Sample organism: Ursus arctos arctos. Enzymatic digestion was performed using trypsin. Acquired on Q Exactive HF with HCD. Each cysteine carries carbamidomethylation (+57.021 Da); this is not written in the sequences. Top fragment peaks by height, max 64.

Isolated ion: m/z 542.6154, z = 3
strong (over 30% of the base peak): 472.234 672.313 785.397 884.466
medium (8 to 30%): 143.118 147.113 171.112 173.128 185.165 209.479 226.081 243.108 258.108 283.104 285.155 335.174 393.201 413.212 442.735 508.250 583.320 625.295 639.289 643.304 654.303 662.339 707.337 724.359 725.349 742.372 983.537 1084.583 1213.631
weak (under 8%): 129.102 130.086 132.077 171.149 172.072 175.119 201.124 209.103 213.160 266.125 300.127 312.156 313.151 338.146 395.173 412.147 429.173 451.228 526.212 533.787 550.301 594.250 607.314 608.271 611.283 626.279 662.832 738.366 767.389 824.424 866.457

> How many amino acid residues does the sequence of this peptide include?
The peptide has 15 residues.

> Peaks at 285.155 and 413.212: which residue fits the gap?
The gap is 128.057, which matches glutamine (Q), residue mass 128.059.

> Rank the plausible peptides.
LGNQETVVLEAHGMK (99%)

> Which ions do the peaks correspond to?
147.11 → y1
335.17 → y3
472.23 → y4
672.31 → y6
785.40 → y7
393.20 → y7 2+
884.47 → y8
442.74 → y8 2+
983.54 → y9
1084.58 → y10
1213.63 → y11
607.31 → y11 2+
171.11 → b2
285.16 → b3
413.21 → b4
643.30 → b6
742.37 → b7
129.10 → y1-H2O
130.09 → y1-NH3
654.30 → y6-H2O
767.39 → y7-H2O
866.46 → y8-H2O
533.79 → y10-H2O 2+
662.34 → y12-H2O 2+
662.83 → y12-NH3 2+
625.30 → b6-H2O
626.28 → b6-NH3
724.36 → b7-H2O
725.35 → b7-NH3
143.12 → a2
172.07 → GN internal
173.13 → TV-CO internal
185.17 → VL-CO internal
201.12 → TV internal
209.10 → AH internal
213.16 → VL internal
243.11 → NQ internal
258.11 → QE internal
266.13 → AHG internal
300.13 → GNQ internal
338.15 → EAH internal
429.17 → GNQE internal
451.23 → LEAH internal

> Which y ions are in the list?
y1, y3, y4, y6, y7, y8, y9, y10 and y11.

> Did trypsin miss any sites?
No missed sites.

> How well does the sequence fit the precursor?
Theoretical m/z 542.6154; mass error 0.0 ppm.